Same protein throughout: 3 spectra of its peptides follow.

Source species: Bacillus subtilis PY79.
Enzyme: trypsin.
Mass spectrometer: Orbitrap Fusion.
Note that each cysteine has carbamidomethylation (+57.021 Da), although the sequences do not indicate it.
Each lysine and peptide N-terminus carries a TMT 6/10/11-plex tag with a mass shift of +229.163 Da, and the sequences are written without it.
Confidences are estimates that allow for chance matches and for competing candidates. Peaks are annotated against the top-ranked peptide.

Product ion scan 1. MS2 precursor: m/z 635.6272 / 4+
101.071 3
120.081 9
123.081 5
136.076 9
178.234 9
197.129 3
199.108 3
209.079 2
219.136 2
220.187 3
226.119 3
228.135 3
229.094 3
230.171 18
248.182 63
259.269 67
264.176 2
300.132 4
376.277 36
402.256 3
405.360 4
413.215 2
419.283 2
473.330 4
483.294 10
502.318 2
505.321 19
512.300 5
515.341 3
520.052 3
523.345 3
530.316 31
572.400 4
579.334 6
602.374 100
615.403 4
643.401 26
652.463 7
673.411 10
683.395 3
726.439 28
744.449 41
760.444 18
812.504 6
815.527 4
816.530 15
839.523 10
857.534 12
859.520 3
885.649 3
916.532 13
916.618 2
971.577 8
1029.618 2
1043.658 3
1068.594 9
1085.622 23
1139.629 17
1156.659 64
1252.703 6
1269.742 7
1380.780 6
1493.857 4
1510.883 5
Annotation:
101.071: immonium Q
228.135: internal-LN
229.094: internal-NN
230.171: cleaved tag
300.132: internal-NNA
376.277: y1
402.256: b2
413.215: internal-LNNA
502.318: a3
505.321: y2
512.300: b3-H2O
530.316: b3
602.374: y3
615.403: a4
643.401: b4
673.411: y4
726.439: b5-H2O
744.449: b5
760.444: y5
839.523: b6-H2O
857.534: b6
859.520: y6
916.532: y7
971.577: b7
1029.618: y8
1068.594: b8-NH3
1085.622: b8
1139.629: b9-NH3
1156.659: b9
1269.742: b10
1380.780: b11-NH3
1493.857: b12-NH3
1510.883: b12
Ranking: {"ATQITLNNALQLIGVSAPEK": "99%"}

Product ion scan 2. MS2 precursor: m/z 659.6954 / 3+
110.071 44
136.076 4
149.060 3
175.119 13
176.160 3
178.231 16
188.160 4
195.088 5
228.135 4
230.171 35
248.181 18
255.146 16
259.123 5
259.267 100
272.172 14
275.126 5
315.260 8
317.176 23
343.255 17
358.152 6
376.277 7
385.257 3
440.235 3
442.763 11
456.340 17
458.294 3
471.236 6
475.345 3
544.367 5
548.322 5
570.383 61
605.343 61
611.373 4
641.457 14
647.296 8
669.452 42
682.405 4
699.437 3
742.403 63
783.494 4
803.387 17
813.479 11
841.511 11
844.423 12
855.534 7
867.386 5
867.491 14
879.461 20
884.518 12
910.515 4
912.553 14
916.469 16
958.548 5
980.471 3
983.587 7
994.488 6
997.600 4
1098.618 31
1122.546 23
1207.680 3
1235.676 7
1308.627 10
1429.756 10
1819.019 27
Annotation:
110.071: immonium H
136.076: immonium Y
175.119: y1
195.088: internal-HG
228.135: internal-IN
230.171: cleaved tag
255.146: y2-NH3
272.172: y2
275.126: internal-HH
315.260: a1
343.255: b1
358.152: internal-HGY
385.257: y3
440.235: y7^2
456.340: b2
471.236: internal-HGYI
548.322: y4
570.383: b3
605.343: y5
641.457: a4
669.452: b4
742.403: y6
855.534: b5
879.461: y7
912.553: b6
983.587: b7
994.488: y8
1098.618: b8
1122.546: y10
1207.680: a9
1235.676: b9
1308.627: y11
1429.756: b11
Ranking: {"LINVWGADHHGYIPR": "99%"}

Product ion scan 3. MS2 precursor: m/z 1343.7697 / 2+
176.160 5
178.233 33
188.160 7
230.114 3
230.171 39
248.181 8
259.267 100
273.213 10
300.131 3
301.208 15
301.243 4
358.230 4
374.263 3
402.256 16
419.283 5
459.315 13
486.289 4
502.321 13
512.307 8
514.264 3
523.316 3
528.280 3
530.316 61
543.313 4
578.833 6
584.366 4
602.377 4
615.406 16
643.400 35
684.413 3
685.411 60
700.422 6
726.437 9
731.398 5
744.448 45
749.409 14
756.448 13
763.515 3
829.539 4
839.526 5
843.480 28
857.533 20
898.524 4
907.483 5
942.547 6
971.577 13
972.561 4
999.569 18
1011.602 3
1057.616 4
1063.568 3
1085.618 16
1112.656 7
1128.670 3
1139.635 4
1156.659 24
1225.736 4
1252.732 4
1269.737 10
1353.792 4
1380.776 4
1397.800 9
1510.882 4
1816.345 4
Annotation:
230.114: internal-TQ
230.171: cleaved tag
273.213: a1
300.131: internal-NNA
301.208: b1
374.263: a2
402.256: b2
459.315: y2-CH4SO
502.321: a3
512.307: b3-H2O
523.316: y2
530.316: b3
584.366: internal-PEK
615.406: a4
643.400: b4
685.411: y4-CH4SO
726.437: b5-H2O
731.398: y4-H2O
744.448: b5
749.409: y4
756.448: y5-CH4SO
829.539: a6
839.526: b6-H2O
843.480: y6-CH4SO
857.533: b6
907.483: y6
942.547: y7-CH4SO
971.577: b7
999.569: y8-CH4SO
1063.568: y8
1085.618: b8
1112.656: y9-CH4SO
1139.635: b9-NH3
1156.659: b9
1225.736: y10-CH4SO
1269.737: b10
1353.792: y11-CH4SO
1380.776: b11-NH3
1397.800: b11
1510.882: b12
Ranking: {"ATQITLNNALQLIGVSAPEKM[+15.9949]": "95%"}

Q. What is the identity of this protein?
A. Arginine--tRNA ligase (argS, P46906).

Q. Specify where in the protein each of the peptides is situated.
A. LINVWGADHHGYIPR (335-349), ATQITLNNALQLIGVSAPEK (536-555), ATQITLNNALQLIGVSAPEKM (536-556).

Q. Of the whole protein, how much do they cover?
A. 6% of the protein: 36 of 556 residues.